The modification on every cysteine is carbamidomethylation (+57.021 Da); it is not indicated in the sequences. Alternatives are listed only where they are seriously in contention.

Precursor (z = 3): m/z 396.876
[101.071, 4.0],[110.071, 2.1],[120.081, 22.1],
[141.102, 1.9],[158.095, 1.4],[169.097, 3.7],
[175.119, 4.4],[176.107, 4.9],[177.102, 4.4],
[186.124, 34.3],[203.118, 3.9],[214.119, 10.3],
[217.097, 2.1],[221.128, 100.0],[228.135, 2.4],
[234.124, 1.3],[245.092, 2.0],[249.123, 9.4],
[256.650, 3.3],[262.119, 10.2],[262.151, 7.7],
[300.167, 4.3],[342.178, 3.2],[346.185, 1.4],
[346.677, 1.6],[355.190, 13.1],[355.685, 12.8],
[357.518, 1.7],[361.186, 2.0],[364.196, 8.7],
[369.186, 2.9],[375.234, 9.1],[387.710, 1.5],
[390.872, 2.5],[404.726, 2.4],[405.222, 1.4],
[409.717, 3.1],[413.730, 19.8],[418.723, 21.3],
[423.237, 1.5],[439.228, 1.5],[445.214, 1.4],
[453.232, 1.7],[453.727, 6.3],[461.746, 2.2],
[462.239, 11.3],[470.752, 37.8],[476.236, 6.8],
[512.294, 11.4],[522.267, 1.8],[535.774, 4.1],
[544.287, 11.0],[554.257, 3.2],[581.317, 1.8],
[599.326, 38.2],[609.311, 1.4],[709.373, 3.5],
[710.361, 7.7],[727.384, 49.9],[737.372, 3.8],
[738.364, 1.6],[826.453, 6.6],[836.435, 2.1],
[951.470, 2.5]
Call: TFNVQSHLSR [99%]
Modifications: none; Chemical formula: C51H81N17O16; Bond coverage: 9 of 9; Order not shown by the fragments: none
Fragment annotation: 175.119 is y1 | 262.151 is y2 | 375.234 is y3 | 512.294 is y4 | 256.650 is y4^2 | 599.326 is y5 | 300.167 is y5^2 | 727.384 is y6 | 364.196 is y6^2 | 826.453 is y7 | 413.730 is y7^2 | 470.752 is y8^2 | 544.287 is y9^2 | 249.123 is b2 | 462.239 is b4 | 581.317 is y5-H2O | 709.373 is y6-H2O | 710.361 is y6-NH3 | 355.190 is y6-H2O^2 | 355.685 is y6-NH3^2 | 404.726 is y7-H2O^2 | 461.746 is y8-H2O^2 | 535.774 is y9-NH3^2 | 221.128 is a2 | 390.872 is parent-H2O^3 | 186.124 is internal-NV-CO | 214.119 is internal-NV | 228.135 is internal-VQ | 234.124 is internal-FN-CO | 262.119 is internal-FN | 342.178 is internal-NVQ | 361.186 is internal-FNV | 101.071 is immonium Q | 110.071 is immonium H | 120.081 is immonium F

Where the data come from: Sample details: run type: standard. Frag. method: HCD. Source: synthetic peptides.